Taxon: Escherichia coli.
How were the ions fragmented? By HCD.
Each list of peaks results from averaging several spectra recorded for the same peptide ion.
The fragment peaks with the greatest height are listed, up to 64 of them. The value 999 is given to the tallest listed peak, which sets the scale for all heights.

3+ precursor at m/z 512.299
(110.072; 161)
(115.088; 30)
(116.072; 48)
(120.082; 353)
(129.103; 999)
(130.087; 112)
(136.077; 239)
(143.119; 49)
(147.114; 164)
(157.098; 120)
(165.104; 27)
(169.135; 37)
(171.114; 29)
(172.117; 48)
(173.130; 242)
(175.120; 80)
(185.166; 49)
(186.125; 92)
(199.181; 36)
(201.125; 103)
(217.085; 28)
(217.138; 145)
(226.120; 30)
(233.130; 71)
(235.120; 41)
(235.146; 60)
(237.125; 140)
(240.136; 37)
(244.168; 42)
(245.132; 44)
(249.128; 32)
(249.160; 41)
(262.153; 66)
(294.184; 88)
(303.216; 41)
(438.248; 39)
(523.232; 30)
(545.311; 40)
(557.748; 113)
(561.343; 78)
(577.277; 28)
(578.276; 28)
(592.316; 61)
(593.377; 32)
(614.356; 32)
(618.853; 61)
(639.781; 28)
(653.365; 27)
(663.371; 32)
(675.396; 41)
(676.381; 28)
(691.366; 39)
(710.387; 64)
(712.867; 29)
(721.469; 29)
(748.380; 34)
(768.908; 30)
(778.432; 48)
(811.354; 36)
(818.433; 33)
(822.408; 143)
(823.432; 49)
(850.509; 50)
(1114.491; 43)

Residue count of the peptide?
Its length is 14 residues.

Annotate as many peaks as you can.
120.082 -> Imm-F; 129.103 -> y1-H2O; 130.087 -> y1-NH3; 147.114 -> y1; 186.125 -> b2; 545.311 -> b10²⁺; 593.377 -> y5; 618.853 -> y11²⁺; 675.396 -> y12²⁺; 721.469 -> y6; 850.509 -> y7

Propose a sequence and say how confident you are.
{"GKITDAVEKFSVIK": "very strong"}

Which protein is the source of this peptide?
GTPase Der (der, P0A6P5), residues 264 to 277.